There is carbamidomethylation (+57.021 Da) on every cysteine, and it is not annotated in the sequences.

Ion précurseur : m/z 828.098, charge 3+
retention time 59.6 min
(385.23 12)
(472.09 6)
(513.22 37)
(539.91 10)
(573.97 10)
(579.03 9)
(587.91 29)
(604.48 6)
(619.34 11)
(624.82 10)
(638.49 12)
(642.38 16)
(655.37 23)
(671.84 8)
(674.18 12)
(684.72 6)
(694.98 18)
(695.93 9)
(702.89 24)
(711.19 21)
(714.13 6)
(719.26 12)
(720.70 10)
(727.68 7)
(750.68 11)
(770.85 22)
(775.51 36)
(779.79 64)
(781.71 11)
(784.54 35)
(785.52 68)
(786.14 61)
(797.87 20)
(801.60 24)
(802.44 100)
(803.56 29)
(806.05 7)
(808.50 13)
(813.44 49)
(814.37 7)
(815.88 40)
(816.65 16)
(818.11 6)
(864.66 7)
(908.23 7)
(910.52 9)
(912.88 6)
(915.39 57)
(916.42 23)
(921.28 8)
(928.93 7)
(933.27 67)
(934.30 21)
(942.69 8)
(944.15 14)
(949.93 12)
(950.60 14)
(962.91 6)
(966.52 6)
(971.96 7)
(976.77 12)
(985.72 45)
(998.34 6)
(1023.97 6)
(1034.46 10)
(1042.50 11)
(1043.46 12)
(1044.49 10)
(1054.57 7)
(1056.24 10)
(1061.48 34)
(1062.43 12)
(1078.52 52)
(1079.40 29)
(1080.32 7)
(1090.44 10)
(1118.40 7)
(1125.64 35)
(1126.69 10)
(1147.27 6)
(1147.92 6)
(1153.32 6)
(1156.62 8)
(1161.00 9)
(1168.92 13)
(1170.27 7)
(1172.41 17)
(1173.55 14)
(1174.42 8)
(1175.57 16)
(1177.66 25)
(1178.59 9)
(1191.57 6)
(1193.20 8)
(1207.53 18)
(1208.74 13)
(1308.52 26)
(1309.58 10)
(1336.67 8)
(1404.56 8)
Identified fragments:
mz,ion
513.22,y(4)
642.38,y(5) +E
802.44,y(6) +C
915.39,y(7) +L
1078.52,y(8) +Y
539.91,y(8) 2+
1207.53,y(9) +E
1308.52,y(10) +T
711.19,y(11) 2+ +I
775.51,y(12) 2+ +K
1125.64,y(18) 2+
719.26,b(6)
933.27,b(8) +VD
1061.48,b(9) +K
587.91,b(10) 2+ +I
638.49,b(11) 2+ +T
1404.56,b(12) +E
784.54,b(13) 2+ +Y
985.72,b(16) 2+ +LCE
1090.44,b(18) 2+ +PL
803.56,y(6) isotope
916.42,y(7) isotope
934.30,b(8) isotope
1062.43,b(9) isotope
1079.40,y(8) isotope
1309.58,y(10) isotope
Candidates, best first:
  TMGCIRVDKITEYLCEPLRK 0.99
Modifications: only the fixed ones; Monoisotopic mass: 2481.2542 Da; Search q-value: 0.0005

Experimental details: Sampled organism(s): Homo sapiens. The sample: material: cultured cells; health: colorectal cancer; mixed cell lines: SW480 (non-metastatic) and SW620 (metastatic). The protease here was trypsin. Analysis was carried out on LTQ Orbitrap Velos. Fragment masses are of low resolution, good to about 0.5 m/z.